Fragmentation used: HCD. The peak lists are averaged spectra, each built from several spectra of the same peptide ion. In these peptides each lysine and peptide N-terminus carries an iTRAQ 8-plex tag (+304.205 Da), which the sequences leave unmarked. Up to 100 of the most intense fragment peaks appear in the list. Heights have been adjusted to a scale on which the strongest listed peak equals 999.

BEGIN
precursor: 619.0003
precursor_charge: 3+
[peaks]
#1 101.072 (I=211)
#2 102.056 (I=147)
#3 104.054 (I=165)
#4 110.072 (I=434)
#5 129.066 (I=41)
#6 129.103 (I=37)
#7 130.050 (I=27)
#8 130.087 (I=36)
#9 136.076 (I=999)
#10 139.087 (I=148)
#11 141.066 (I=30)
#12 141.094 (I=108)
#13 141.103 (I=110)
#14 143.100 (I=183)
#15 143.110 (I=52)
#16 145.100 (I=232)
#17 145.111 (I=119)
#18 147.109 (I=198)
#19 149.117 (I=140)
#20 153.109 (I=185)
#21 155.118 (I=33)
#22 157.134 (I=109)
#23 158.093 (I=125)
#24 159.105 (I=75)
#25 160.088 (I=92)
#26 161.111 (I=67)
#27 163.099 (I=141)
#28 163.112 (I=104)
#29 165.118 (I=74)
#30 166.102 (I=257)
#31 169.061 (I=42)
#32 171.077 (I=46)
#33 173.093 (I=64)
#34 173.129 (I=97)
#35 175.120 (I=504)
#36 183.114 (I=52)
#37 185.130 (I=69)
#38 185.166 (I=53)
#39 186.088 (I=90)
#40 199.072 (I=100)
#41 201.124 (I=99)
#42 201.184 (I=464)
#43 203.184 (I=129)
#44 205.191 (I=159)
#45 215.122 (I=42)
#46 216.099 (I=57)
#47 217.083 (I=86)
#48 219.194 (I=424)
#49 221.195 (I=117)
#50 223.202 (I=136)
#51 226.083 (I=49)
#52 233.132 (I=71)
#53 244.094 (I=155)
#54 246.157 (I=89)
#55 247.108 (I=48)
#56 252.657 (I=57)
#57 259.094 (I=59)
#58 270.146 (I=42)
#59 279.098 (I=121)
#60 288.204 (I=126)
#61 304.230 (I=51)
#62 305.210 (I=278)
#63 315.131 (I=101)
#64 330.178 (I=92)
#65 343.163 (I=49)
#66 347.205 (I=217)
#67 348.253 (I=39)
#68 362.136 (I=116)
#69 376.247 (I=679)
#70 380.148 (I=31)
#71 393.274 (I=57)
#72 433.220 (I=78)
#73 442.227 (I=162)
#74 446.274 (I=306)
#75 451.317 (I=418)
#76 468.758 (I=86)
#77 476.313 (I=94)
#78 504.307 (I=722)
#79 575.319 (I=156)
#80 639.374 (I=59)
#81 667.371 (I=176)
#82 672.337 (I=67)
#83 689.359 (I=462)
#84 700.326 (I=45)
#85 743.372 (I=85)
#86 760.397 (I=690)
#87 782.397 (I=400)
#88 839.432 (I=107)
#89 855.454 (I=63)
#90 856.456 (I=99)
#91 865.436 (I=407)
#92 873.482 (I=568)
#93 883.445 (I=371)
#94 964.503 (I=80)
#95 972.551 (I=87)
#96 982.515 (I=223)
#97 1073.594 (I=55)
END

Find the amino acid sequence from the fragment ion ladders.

With a charge of 3+, the precursor at m/z 619.0003 amounts to 1853.979 Da as a neutral molecule.

y series read C-terminus first; origin at water plus a proton (19.018):
y1 175.120: +156.102 = R
y2 246.157: +71.037 = A
y3 347.205: +101.048 = T
y4 446.274: +99.069 = V
y5 575.319: +129.045 = E
y6 689.359: +114.040 = N
y7 760.397: +71.038 = A
y8 873.482: +113.085 = L/I
y9 972.551: +99.069 = V
y10 1073.594: +101.043 = T
Subtract the last y ion from the whole peptide (MH+): 781.39 = a stretch of undetermined residues

b series | from N-terminus | start H+ (1.007):
b1 376.247: +375.240 = A with the terminal +304.21
b2 504.307: +128.060 = Q
b3 667.371: +163.064 = Y
b4 782.397: +115.026 = D
b5 883.445: +101.048 = T
b6 982.515: +99.070 = V

The match is the peptide AQYDTVLANEVTAR. Its calculated mass is 1853.979 Da. The ladders do not distinguish L from I.

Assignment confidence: near certain
Fragment assignments: 136.076 immonium Y, 504.307 b2, 760.397 y7, 376.247 b1, 873.482 y8, 175.120 y1, 689.359 y6, 865.436 b5-H2O, 782.397 b4, 883.445 b5, 446.274 y4, 305.210 whole tag, 145.100 int(TA-CO), 982.515 b6, 347.205 y3, 101.072 immonium Q, 667.371 b3, 575.319 y5, 244.094 int(NE), 102.056 immonium E, 158.093 y1-NH3, 279.098 int(YD), 362.136 int(YDT-H2O), 157.134 int(LA-CO), 315.131 int(ANE), 199.072 int(DT-H2O), 856.456 y8-NH3, 201.124 int(TV), 173.129 int(TV-CO), 476.313 a2, 330.178 y3-NH3, 186.088 int(AN), 246.157 y2, 972.551 y9, 217.083 int(DT), 743.372 y7-NH3, 964.503 b6-H2O, 185.130 int(LA), 672.337 y6-NH3, 173.093 int(TA), 855.454 a5, 639.374 a3, 216.099 int(NE-CO), 1073.594 y10, 183.114 int(TV-H2O), 343.163 int(NEV), 226.083 int(NE-H2O), 348.253 a1, 380.148 int(YDT)